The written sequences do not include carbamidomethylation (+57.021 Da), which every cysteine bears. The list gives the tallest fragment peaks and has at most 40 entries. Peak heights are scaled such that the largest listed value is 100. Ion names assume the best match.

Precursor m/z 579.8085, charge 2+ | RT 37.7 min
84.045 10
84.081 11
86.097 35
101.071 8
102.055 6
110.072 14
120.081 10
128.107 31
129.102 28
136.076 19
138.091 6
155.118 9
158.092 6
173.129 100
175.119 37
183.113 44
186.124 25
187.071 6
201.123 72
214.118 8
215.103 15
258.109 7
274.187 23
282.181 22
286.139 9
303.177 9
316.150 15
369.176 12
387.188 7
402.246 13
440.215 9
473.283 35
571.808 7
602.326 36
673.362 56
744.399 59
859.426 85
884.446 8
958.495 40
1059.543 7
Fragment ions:
84.045: E-H2O immonium
101.071: Q immonium
102.055: E immonium
158.092: y1-NH3
173.129: a2
175.119: y1
183.113: b2-H2O
187.071: internal DA
201.123: b2
215.103: internal VD
258.109: internal DAA
282.181: b3-H2O
286.139: internal VDA
303.177: y2
316.150: internal TVD
387.188: internal TVDA
402.246: y3
473.283: y4
602.326: y5
673.362: y6
744.399: y7
859.426: y8
958.495: y9
1059.543: y10
Hits:
1) VTVDAAEAVQR - 0.99
Mods: none | Chemical formula: C48H83N15O18 | Precursor error: -1.4 ppm | Taxon: Dicentrarchus labrax | Measured neutral mass: 1157.602 Da | Order not shown by the fragments: none

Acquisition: Sample: Dicentrarchus labrax. Sample conditions: material: liver; time: 85 days of feeding. Proteolytic enzyme: trypsin. Instrument for these spectra: Q Exactive.